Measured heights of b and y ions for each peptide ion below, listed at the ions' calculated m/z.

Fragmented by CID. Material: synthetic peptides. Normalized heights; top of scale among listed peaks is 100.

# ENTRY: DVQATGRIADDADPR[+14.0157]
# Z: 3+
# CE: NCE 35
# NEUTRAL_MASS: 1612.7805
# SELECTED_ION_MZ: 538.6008
Peak m/z,Height,annotation
189.135,3.0,y1
215.103,15.0,b2
286.187,100.0,y2
294.143,1.0,y5^2+
343.161,17.0,b3
351.656,4.0,y6^2+
364.688,6.0,b7^2+
387.175,5.0,y7^2+
401.214,10.0,y3
414.198,15.0,b4
421.230,15.0,b8^2+
443.717,2.0,y8^2+
456.749,42.0,b9^2+
472.251,8.0,y4
514.262,14.0,b10^2+
515.246,17.0,b5
521.767,5.0,y9^2+
550.278,20.0,y10^2+
572.267,17.0,b6
587.278,9.0,y5
600.802,44.0,y11^2+
607.294,28.0,b12^2+
636.321,73.0,y12^2+
664.807,63.0,b13^2+
700.350,78.0,y13^2+
702.305,30.0,y6
728.369,5.0,b7
773.342,8.0,y7
841.453,6.0,b8
886.427,1.0,y8
912.490,7.0,b9
1027.517,2.0,b10
$$$$

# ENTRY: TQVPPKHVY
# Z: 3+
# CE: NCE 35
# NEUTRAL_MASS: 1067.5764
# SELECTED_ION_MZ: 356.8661
Peak m/z,Height,annotation
182.081,18.8,y1
230.114,31.2,b2
281.150,6.2,y2
329.182,12.5,b3
370.708,50.0,y6^2+
420.242,100.0,y7^2+
444.259,18.8,b8^2+
484.272,18.8,y8^2+
643.356,12.5,y5
$$$$

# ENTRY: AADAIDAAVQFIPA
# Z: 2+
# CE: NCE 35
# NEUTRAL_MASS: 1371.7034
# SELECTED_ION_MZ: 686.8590
Peak m/z,Height,annotation
300.192,1.0,y3
442.230,4.0,b5
557.257,3.0,b6
575.319,9.0,y5
628.294,8.0,b7
674.387,5.0,y6
699.331,4.0,b8
745.424,4.0,y7
798.399,10.0,b9
816.461,1.0,y8
926.458,3.0,b10
931.488,4.0,y9
1073.526,5.0,b11
1186.610,100.0,b12
$$$$

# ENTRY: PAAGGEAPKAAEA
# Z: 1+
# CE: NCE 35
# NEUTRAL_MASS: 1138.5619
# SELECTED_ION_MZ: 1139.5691
Peak m/z,Height,annotation
483.220,6.0,b6
489.267,3.0,y5
554.257,40.0,b7
586.320,83.0,y6
651.310,2.0,b8
657.357,21.0,y7
779.405,20.0,b9
843.421,5.0,y9
850.442,43.0,b10
900.442,15.0,y10
921.479,65.0,b11
971.479,21.0,y11
1042.516,6.0,y12
1050.521,100.0,b12
$$$$

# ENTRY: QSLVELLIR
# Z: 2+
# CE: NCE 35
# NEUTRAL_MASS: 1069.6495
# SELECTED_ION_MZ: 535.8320
Peak m/z,Height,annotation
175.119,14.3,y1
288.203,42.8,y2
329.182,7.1,b3
401.287,50.0,y3
428.250,14.3,b4
514.371,64.3,y4
643.414,100.0,y5
742.482,28.6,y6
855.566,14.3,y7
$$$$

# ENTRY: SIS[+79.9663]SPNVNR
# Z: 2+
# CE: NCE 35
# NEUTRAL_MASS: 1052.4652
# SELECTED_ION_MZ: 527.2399
Peak m/z,Height,annotation
175.119,4.0,y1
201.123,34.0,b2
289.162,22.0,y2
300.167,2.0,y5^2+
368.122,16.0,b3
388.230,8.0,y3
427.182,8.0,y7^2+
455.154,4.0,b4
483.724,3.0,y8^2+
502.273,6.0,y4
599.326,72.0,y5
666.249,3.0,b6
686.358,31.0,y6
765.318,6.0,b7
853.356,100.0,y7
879.361,2.0,b8
$$$$

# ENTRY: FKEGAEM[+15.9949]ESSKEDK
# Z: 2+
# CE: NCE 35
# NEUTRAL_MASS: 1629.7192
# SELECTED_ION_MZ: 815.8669
Peak m/z,Height,annotation
262.140,7.5,y2
276.171,12.9,b2
391.182,5.4,y3
405.213,14.0,b3
462.235,2.1,b4
519.277,4.3,y4
533.272,6.5,b5
585.253,1.1,y10^2+
606.309,6.5,y5
613.764,2.1,y11^2+
620.779,3.2,b11^2+
662.314,12.9,b6
678.285,22.6,y12^2+
685.301,7.5,b12^2+
693.341,19.4,y6
742.814,100.0,b13^2+
809.350,1.1,b7
822.384,2.1,y7
938.392,10.8,b8
969.419,16.1,y8
1025.424,5.4,b9
1098.462,11.8,y9
1112.456,6.5,b10
1169.499,6.5,y10
1226.521,36.5,y11
1240.551,15.1,b11
1355.563,24.7,y12
1369.594,11.8,b12
1484.621,10.8,b13
$$$$

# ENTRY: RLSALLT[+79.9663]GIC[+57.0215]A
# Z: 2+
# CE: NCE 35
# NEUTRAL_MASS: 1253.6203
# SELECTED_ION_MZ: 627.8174
Peak m/z,Height,annotation
250.086,48.0,y2
270.192,1.0,b2
357.224,2.0,b3
420.191,2.0,y4
428.262,5.0,b4
503.278,18.0,b9^2+
541.346,9.0,b5
583.294,45.0,b10^2+
601.205,15.0,y5
654.430,27.0,b6
714.289,6.0,y6
827.373,4.0,y7
892.465,2.0,b8
898.410,1.0,y8
985.442,2.0,y9
1005.549,100.0,b9
$$$$

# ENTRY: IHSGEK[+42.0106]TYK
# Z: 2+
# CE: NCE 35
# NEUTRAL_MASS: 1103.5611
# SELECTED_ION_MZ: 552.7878
Peak m/z,Height,annotation
251.150,48.0,b2
338.182,7.0,b3
496.246,47.0,y8^2+
524.246,2.0,b5
581.329,2.0,y4
710.372,1.0,y5
767.393,16.0,y6
854.425,100.0,y7
$$$$

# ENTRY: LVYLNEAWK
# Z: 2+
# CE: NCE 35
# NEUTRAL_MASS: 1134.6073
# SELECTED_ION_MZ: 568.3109
Peak m/z,Height,annotation
213.160,19.0,b2
333.192,6.0,y2
376.223,8.0,b3
404.229,2.0,y3
462.235,22.0,y7^2+
489.307,5.0,b4
511.769,2.0,y8^2+
533.272,2.0,y4
647.315,18.0,y5
760.399,13.0,y6
803.430,3.0,b7
923.462,100.0,y7
989.509,4.0,b8
1022.531,1.0,y8
$$$$